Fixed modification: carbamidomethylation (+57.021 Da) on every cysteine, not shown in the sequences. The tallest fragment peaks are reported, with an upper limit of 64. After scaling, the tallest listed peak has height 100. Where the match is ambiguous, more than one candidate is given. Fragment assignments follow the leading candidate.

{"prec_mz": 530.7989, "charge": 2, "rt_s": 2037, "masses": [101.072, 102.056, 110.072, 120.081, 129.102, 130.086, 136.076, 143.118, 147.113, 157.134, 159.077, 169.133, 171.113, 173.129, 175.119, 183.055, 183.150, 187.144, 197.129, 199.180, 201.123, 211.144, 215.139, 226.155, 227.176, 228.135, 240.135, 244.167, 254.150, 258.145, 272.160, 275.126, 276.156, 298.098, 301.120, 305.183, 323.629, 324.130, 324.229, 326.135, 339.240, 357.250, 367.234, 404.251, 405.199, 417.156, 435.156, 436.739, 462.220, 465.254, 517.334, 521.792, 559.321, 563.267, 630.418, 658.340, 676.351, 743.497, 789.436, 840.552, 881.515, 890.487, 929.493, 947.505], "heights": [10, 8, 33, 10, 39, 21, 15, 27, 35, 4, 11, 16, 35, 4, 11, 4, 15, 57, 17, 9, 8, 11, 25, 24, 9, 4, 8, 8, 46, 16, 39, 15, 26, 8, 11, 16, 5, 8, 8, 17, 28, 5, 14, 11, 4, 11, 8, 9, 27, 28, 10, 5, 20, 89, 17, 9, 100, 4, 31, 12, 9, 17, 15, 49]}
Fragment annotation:
ion	m/z
immonium E	102.056
y1-H2O	129.102
y1-NH3	130.086
a2	143.118
y1	147.113
int(GT)	159.077
b2	171.113
int(TL-CO)	187.144
int(TL-H2O)	197.129
int(LL-CO)	199.180
int(TL)	215.139
int(LL)	227.176
a3	244.167
b3-H2O	254.150
y2-H2O	258.145
b3	272.160
y2	276.156
b4-H2O	367.234
y3	405.199
y8-H2O 2+	436.739
y4	462.220
y9-H2O 2+	465.254
prec-H2O 2+	521.792
y5	563.267
y6-H2O	658.340
y6	676.351
y7	789.436
y8	890.487
y9-H2O	929.493
y9	947.505
ID: LGTLLTGEEK
Confidence: 0.99
Mods: none
Formula: C46H81N11O17
Backbone bonds with an ion: 9 of 9
Precursor neutral mass: 1059.583 Da
Cleavage: one end was not made by the enzyme
Stretches of unproven order: none

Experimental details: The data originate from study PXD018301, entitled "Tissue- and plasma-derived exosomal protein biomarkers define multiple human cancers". Species listed for the study: Homo sapiens and Mus musculus. The protease here was trypsin. Precursors were fragmented using HCD.